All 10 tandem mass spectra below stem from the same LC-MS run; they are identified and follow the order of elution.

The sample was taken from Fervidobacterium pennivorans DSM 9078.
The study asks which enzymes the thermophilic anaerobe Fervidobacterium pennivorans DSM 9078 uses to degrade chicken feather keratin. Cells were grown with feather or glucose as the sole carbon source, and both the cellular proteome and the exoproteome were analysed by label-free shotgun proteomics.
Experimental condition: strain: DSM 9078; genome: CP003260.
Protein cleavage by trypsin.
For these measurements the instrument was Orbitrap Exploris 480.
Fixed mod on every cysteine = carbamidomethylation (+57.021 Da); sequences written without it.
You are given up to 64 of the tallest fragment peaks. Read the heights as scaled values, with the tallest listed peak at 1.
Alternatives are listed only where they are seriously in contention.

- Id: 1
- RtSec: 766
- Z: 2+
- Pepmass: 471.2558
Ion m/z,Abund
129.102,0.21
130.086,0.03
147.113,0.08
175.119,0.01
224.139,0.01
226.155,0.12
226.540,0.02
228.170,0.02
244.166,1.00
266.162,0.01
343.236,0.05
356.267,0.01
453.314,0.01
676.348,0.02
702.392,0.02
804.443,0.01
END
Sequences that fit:
- HKDITAEK	90%
Peak identities: 147.113 [y1] | 676.348 [y6] | 804.443 [y7] | 266.162 [b2] | 129.102 [y1-18] | 130.086 [y1-17]

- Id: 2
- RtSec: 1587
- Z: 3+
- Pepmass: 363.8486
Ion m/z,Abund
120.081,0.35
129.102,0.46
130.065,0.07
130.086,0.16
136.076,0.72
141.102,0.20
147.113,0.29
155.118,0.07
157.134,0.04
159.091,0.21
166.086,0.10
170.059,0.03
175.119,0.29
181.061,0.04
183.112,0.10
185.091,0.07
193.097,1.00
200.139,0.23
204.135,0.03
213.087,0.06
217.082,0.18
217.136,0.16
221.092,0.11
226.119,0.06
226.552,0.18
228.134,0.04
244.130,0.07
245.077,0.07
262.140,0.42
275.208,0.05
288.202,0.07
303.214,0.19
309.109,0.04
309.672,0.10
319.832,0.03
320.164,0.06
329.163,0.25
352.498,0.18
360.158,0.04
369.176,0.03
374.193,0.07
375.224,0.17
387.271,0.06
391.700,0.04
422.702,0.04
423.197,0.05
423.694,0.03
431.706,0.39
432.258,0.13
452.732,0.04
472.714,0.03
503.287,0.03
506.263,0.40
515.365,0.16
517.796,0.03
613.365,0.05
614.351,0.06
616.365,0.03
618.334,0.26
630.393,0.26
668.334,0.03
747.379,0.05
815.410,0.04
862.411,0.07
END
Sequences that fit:
- NIDEWEKR	99%
Peak identities: 175.119 [y1] | 303.214 [y2] | 432.258 [y3] | 618.334 [y4] | 309.672 [y4^2] | 747.379 [y5] | 374.193 [y5^2] | 862.411 [y6] | 431.706 [y6^2] | 228.134 [b2] | 422.702 [y6-18^2] | 423.197 [y6-17^2] | 200.139 [a2] | 159.091 [immonium W]

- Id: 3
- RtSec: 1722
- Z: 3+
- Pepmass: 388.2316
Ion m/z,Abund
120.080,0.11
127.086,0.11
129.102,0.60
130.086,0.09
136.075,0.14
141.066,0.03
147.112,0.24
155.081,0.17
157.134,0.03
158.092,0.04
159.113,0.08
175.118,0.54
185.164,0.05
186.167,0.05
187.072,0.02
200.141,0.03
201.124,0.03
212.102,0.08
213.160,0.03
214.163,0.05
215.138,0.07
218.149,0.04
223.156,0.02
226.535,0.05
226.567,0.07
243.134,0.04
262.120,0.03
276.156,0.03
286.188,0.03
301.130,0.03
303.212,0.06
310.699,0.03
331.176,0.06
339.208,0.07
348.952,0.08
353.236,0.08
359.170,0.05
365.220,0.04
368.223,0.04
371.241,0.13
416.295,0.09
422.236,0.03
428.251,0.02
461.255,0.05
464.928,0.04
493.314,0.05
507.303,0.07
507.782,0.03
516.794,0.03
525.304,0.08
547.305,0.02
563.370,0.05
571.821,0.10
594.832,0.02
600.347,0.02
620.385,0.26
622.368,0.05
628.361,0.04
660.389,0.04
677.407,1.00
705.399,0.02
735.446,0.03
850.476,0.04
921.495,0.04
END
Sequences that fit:
- LKADLEKFAK	99%
Peak identities: 147.112 [y1] | 218.149 [y2] | 365.220 [y3] | 493.314 [y4] | 622.368 [y5] | 735.446 [y6] | 368.223 [y6^2] | 850.476 [y7] | 921.495 [y8] | 461.255 [y8^2] | 525.304 [y9^2] | 428.251 [b4] | 129.102 [y1-18] | 130.086 [y1-17] | 200.141 [y2-18] | 201.124 [y2-17] | 516.794 [y9-17^2] | 120.080 [immonium F]

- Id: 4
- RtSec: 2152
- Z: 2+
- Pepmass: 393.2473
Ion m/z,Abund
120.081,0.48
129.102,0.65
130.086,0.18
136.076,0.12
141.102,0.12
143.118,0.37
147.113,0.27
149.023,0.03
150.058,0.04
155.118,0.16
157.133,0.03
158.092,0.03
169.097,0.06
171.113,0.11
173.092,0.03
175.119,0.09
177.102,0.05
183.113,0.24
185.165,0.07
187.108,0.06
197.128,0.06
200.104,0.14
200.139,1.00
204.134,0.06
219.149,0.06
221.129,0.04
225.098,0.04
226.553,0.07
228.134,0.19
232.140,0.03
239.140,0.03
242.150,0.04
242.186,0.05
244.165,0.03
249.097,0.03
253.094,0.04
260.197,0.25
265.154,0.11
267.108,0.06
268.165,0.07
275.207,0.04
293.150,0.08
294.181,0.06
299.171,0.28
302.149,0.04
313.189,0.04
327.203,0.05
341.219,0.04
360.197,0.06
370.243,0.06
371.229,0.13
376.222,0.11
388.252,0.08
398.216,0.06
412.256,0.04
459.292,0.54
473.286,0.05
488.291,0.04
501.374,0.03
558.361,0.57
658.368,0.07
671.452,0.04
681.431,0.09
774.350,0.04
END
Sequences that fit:
- NLVAQLK	99%
Peak identities: 147.113 [y1] | 260.197 [y2] | 388.252 [y3] | 459.292 [y4] | 558.361 [y5] | 228.134 [b2] | 327.203 [b3] | 129.102 [y1-18] | 130.086 [y1-17] | 242.186 [y2-18] | 370.243 [y3-18] | 371.229 [y3-17] | 200.139 [a2] | 299.171 [VAQ internal] | 313.189 [AQL internal] | 412.256 [LVAQ internal]

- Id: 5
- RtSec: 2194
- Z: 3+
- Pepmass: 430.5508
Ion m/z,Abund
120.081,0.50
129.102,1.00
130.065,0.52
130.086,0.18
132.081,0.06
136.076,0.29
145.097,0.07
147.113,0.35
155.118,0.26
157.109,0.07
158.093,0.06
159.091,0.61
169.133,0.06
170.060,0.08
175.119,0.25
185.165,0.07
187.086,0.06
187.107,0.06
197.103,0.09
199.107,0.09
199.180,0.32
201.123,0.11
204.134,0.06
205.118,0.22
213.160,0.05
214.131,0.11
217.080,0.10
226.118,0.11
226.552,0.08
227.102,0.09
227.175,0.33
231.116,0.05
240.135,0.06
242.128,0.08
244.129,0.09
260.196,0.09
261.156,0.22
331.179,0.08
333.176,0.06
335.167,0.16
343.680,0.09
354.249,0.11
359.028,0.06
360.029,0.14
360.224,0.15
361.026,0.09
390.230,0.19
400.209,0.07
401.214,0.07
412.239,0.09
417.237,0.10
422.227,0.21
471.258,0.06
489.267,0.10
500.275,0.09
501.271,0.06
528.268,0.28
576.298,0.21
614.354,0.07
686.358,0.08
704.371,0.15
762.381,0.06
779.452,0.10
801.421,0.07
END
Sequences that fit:
- GRWQWSEVNK	99%
Peak identities: 147.113 [y1] | 261.156 [y2] | 360.224 [y3] | 489.267 [y4] | 576.298 [y5] | 762.381 [y6] | 214.131 [b2] | 400.209 [b3] | 528.268 [b4] | 129.102 [y1-18] | 130.086 [y1-17] | 244.129 [y2-17] | 471.258 [y4-18] | 197.103 [b2-17] | 500.275 [a4] | 159.091 [immonium W]

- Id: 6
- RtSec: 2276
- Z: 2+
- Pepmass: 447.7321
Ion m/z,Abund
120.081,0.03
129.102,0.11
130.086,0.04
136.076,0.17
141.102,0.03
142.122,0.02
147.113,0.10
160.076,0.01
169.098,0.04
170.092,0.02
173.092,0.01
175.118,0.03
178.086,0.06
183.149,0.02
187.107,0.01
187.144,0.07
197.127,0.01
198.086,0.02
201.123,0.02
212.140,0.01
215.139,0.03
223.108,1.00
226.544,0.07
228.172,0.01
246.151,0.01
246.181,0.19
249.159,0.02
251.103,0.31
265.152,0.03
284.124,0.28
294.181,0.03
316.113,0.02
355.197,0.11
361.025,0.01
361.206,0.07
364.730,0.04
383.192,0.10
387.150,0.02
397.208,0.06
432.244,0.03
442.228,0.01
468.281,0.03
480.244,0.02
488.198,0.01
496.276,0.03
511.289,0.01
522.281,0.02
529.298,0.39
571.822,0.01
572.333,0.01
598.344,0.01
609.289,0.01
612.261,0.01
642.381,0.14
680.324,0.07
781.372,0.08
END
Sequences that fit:
- ITAEDAFK	90%
Peak identities: 147.113 [y1] | 294.181 [y2] | 480.244 [y4] | 609.289 [y5] | 680.324 [y6] | 781.372 [y7] | 215.139 [b2] | 129.102 [y1-18] | 130.086 [y1-17] | 197.127 [b2-18] | 397.208 [b4-18] | 187.144 [a2] | 120.081 [immonium F]
Apparently also in the isolation window: SYLPADVK [z=2] - 246.181 [y2] | 251.103 [b2] | 361.206 [y3] | 432.244 [y4] | 529.298 [y5] | 642.381 [y6]

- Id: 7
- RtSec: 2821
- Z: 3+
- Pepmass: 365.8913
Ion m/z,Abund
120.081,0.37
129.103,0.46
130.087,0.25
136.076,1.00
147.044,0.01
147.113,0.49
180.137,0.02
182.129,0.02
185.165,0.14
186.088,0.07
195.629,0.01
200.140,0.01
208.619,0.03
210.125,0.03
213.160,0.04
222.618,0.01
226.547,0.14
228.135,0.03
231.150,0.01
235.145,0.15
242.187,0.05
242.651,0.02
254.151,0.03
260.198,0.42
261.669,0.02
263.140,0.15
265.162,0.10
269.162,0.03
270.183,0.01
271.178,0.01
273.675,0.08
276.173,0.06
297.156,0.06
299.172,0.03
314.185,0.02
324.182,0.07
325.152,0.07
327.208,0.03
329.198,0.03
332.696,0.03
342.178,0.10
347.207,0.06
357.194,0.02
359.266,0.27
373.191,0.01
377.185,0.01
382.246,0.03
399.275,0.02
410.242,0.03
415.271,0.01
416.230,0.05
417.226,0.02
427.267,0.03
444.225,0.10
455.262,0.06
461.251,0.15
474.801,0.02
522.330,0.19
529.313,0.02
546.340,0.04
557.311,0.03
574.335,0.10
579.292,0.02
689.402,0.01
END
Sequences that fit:
- FKANIYVLK	99%
Peak identities: 147.113 [y1] | 260.198 [y2] | 359.266 [y3] | 180.137 [y3^2] | 522.330 [y4] | 261.669 [y4^2] | 474.801 [y8^2] | 276.173 [b2] | 347.207 [b3] | 461.251 [b4] | 574.335 [b5] | 129.103 [y1-18] | 130.087 [y1-17] | 242.187 [y2-18] | 329.198 [b3-18] | 444.225 [b4-17] | 222.618 [b4-17^2] | 557.311 [b5-17] | 546.340 [a5] | 185.165 [VL-28 internal] | 186.088 [AN internal] | 200.140 [KA internal] | 213.160 [VL internal] | 228.135 [NI internal] | 235.145 [YV-28 internal] | 263.140 [YV internal] | 299.172 [ANI internal] | 314.185 [KAN internal] | 427.267 [KANI internal] | 120.081 [immonium F] | 136.076 [immonium Y]

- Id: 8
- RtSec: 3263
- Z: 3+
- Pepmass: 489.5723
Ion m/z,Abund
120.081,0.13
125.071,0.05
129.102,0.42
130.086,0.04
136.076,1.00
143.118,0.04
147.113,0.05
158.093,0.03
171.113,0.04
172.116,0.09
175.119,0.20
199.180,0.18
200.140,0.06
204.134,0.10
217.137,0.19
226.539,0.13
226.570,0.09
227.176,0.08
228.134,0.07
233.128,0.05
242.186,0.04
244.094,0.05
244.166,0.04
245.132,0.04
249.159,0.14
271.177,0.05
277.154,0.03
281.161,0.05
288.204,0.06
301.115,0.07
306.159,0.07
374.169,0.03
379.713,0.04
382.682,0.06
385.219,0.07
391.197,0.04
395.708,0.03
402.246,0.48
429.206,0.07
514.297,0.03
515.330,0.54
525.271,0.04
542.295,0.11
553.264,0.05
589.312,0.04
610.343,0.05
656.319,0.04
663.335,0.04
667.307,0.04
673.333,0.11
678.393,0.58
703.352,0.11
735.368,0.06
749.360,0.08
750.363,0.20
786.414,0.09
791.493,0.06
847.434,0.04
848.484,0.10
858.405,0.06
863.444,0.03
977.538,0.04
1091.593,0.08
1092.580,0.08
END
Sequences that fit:
- DFRGLNPNSFDGK	90%
Peak identities: 147.113 [y1] | 204.134 [y2] | 553.264 [y5] | 667.307 [y6] | 382.682 [y7^2] | 589.312 [b5] | 703.352 [b6] | 129.102 [y1-18] | 130.086 [y1-17] | 374.169 [y7-17^2] | 120.081 [immonium F]

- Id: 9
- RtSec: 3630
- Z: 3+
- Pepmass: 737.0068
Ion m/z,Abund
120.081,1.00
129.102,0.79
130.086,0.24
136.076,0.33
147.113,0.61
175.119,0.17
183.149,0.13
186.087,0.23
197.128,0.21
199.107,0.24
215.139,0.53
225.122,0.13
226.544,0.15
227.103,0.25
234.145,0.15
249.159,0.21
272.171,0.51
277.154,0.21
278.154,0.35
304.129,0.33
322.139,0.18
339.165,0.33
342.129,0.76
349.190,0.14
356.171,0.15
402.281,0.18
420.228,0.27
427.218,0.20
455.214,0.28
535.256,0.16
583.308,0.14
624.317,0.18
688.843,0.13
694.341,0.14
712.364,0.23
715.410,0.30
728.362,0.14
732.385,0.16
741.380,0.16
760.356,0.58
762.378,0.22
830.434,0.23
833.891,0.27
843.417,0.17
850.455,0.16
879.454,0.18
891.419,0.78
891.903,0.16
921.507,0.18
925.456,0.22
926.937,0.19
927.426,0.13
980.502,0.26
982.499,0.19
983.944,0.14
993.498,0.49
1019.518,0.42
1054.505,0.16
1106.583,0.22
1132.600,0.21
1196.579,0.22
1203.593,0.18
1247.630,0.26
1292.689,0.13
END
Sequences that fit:
- ELNADFPIVDCRSEEEASK	90%
Peak identities: 147.113 [y1] | 234.145 [y2] | 760.356 [y13^2] | 833.891 [y14^2] | 983.944 [y17^2] | 129.102 [y1-18] | 130.086 [y1-17] | 225.122 [b2-18] | 339.165 [b3-18] | 215.139 [a2] | 120.081 [immonium F]

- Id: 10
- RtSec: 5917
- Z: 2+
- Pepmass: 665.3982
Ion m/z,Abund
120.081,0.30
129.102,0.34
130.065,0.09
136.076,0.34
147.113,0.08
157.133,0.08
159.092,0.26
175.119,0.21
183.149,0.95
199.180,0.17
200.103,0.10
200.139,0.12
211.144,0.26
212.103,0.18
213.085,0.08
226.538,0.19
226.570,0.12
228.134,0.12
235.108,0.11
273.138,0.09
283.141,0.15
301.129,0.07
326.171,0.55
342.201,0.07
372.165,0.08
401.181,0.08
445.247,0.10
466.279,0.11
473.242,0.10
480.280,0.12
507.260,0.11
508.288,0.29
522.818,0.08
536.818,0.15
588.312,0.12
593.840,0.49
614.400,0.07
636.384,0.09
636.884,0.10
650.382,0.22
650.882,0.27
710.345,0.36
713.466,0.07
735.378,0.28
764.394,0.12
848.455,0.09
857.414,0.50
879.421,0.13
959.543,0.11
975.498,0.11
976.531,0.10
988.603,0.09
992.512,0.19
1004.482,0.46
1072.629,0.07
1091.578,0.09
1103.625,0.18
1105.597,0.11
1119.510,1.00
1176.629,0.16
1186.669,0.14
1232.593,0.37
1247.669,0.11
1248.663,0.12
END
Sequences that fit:
- ILDFQVLNVLR	90%
Peak identities: 175.119 [y1] | 614.400 [y5] | 713.466 [y6] | 988.603 [y8] | 1103.625 [y9] | 342.201 [b3] | 199.180 [a2] | 120.081 [immonium F]